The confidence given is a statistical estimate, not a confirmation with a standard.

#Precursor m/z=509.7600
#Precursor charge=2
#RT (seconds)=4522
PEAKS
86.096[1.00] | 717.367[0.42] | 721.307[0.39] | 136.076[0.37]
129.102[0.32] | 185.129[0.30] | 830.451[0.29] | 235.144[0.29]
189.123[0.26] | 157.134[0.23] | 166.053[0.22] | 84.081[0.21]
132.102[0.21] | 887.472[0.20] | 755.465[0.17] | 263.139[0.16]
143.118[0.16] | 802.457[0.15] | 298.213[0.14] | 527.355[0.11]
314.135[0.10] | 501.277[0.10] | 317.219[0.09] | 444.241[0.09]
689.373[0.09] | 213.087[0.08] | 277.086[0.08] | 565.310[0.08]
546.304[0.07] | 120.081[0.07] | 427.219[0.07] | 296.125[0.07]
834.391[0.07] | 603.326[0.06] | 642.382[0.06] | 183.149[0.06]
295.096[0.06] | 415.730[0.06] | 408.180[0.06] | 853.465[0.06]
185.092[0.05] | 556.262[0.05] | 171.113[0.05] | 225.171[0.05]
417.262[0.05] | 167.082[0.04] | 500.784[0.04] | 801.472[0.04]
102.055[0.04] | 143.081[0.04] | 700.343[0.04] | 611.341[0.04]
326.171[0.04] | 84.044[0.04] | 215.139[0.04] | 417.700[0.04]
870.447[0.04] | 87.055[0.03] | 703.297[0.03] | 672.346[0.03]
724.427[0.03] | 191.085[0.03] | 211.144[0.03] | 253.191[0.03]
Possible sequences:
  ALLPSELEM[Oxidation] - 99%
Molecular formula: C44H75N9O16S | Calculated monoisotopic mass: 1017.5052 Da | Matched intensity: 38% | Taxon: Homo sapiens | Precursor neutral mass: 1017.505 Da
Fragment matches:
84.044 → immonium E-H2O
86.096 → immonium L/I
102.055 → immonium E
157.134 → a2
166.053 → y1
185.129 → b2
277.086 → y2-H2O
295.096 → y2
296.125 → internal PSE-H2O
298.213 → b3
314.135 → internal PSE
408.180 → y3
427.219 → internal LPSE
556.262 → internal PSELE
611.341 → b6
703.297 → y6-H2O
721.307 → y6
724.427 → b7
834.391 → y7
853.465 → b8

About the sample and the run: Sample species: Homo sapiens. Conditions of this sample: run type: fraction series; strain: SK-N-MC expressing HLA-A*02:01; material: cells; health: Ewing sarcoma; treatment: interferon gamma; dose: 100 IU/mL; time: 24 h; extract: HLA class I peptides (bb7.2 immunoprecipitation); fraction: 6. The peptides were measured without protease digestion. Instrument = Orbitrap Fusion; fragmentation = HCD.